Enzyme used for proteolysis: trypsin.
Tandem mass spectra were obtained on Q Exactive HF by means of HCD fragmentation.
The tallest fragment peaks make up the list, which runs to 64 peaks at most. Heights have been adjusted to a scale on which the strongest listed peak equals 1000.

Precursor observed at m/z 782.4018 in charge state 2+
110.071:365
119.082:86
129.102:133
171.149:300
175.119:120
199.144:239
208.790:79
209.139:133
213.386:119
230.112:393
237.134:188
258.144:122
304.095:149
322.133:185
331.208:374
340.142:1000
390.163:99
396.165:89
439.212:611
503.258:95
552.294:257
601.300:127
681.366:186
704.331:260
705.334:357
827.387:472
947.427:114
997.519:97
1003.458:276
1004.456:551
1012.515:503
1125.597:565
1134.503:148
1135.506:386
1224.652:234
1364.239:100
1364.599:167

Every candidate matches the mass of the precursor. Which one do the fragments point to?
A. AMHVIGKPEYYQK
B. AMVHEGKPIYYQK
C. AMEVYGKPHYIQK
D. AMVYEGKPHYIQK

It's A: AMHVIGKPEYYQK.

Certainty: 99%
Annotation: 110.071: Imm-H; 129.102: y1-H2O; 209.139: int HV-CO; 237.134: int HV; 258.144: y2-NH3; 322.133: b3-H2O; 340.142: b3; 390.163: int PEY; 439.212: b4; 552.294: b5; 601.300: y4; 681.366: y11^2; 827.387: y6; 1012.515: y8; 1125.597: y9; 1224.652: y10
Likely co-fragmented peptide: VVTQMGNQGGSGDGVR (2+), giving 175.119: y1; 199.144: b2; 331.208: y3; 503.258: y5; 704.331: y8; 1003.458: y11